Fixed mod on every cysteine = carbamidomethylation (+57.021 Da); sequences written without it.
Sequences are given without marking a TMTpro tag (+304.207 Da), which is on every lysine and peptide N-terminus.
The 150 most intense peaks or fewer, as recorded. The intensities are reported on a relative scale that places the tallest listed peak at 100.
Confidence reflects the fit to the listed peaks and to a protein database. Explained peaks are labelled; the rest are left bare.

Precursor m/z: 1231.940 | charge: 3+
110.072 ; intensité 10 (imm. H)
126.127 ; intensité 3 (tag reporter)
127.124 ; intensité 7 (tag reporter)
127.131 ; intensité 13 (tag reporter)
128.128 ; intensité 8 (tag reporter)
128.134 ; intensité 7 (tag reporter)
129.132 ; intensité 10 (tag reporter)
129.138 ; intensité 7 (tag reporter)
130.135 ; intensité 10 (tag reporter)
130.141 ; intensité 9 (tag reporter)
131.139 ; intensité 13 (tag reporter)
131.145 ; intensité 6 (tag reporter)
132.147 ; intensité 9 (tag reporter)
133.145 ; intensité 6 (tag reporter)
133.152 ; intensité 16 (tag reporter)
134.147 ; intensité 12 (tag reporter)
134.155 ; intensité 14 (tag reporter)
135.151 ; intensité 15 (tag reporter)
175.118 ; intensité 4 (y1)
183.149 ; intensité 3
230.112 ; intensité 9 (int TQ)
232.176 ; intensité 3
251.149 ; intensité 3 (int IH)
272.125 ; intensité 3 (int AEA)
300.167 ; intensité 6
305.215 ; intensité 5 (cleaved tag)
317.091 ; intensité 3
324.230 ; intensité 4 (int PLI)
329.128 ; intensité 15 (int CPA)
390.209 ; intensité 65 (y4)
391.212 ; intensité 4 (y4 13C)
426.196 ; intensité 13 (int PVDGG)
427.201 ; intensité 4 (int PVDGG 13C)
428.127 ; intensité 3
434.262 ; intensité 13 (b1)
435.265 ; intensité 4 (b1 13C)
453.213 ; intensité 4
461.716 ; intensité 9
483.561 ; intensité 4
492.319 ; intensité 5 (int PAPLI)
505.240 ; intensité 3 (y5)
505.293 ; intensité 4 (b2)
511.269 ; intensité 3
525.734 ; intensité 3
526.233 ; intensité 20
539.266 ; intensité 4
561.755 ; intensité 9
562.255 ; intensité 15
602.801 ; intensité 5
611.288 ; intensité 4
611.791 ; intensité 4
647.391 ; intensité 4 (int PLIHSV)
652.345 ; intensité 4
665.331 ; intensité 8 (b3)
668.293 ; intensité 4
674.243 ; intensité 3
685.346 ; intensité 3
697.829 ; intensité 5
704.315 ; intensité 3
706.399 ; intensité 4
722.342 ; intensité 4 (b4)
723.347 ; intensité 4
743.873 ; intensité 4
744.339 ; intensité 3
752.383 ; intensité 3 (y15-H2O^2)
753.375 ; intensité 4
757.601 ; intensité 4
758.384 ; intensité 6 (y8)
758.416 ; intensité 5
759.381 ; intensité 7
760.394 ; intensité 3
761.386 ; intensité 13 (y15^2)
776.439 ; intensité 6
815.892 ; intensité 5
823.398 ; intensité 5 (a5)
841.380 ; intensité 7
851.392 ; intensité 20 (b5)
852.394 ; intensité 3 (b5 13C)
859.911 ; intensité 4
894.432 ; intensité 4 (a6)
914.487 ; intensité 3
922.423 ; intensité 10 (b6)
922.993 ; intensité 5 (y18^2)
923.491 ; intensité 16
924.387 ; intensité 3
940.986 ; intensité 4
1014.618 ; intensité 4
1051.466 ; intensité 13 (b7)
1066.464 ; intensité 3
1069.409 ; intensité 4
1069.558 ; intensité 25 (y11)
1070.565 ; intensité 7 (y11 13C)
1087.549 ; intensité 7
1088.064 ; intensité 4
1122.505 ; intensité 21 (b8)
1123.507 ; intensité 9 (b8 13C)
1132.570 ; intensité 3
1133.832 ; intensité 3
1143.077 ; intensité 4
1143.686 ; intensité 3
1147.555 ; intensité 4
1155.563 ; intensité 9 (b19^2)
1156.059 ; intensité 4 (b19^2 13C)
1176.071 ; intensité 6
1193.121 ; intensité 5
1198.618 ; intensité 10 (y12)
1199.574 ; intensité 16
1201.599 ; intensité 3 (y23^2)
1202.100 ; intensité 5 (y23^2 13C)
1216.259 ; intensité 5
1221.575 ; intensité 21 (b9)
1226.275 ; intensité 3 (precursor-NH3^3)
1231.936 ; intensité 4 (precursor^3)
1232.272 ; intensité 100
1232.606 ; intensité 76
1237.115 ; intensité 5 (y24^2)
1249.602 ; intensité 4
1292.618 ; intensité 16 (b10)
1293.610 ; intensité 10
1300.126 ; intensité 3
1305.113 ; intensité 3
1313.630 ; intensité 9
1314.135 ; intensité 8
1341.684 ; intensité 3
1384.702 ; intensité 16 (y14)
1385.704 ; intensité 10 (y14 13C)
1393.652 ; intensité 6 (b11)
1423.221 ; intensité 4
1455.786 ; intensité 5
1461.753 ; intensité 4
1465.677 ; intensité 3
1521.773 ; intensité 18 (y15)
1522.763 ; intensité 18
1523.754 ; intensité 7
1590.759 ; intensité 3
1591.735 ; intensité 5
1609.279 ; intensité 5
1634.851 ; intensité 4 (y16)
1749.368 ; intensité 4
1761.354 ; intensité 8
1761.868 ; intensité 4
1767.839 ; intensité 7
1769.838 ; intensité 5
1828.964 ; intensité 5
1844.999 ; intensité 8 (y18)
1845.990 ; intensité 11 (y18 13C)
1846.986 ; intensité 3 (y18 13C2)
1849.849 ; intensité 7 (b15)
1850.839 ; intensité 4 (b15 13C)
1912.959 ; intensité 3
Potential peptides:
* EACGEAEAVATQCPAPLIHSVEPLTGPVDGGTR: confident
Mods: only the fixed ones
Intensity explained: 53%
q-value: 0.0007
Protein match: Plexin-B1 (PLXNB1, O43157)
Taxon: Homo sapiens
Order not fixed by the main ion series: Q12-A15, P16-L17, S20-V21, P23-T25, G26-V28, G30-T32

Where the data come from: The biological source of the sample is Homo sapiens. The sample: run type: fraction series; material: spinal cord tissue; extract: high-pH reversed-phase peptide fraction; fraction: 54. The protease here was trypsin. Fragmentation by HCD; spectra measured on Orbitrap Astral.